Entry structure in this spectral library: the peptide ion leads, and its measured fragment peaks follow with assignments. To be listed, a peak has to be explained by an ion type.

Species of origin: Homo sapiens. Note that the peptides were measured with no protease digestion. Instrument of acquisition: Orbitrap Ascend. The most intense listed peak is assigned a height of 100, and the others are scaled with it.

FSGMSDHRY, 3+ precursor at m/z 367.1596
110.071:19 "immonium H"
120.081:100 "immonium F"
136.076:16 "immonium Y"
207.113:6 "a2"
238.125:3 "y3(2+)"
276.101:2 "SGM internal"
294.168:3 "HR internal"
330.149:2 "y5-18(2+)"
338.184:4 "y2"
395.669:3 "y6-18(2+)"
404.675:5 "y6(2+)"
424.184:2 "y7-18(2+)"
475.242:51 "y3"
590.270:9 "y4"
659.291:3 "y5-18"
677.301:51 "y5"
808.345:3 "y6"
865.365:16 "y7"
952.397:18 "y8"
Estimated confidence: 99%

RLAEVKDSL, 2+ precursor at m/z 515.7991
219.134:2 "y2"
462.255:1 "y4"
470.272:6 "b4"
541.346:2 "a5"
569.341:6 "b5"
697.435:8 "b6"
794.451:5 "b7-18"
812.462:16 "b7"
881.481:1 "b8-18"
899.495:9 "b8"
1030.589:100 "parent"
Estimated confidence: 99%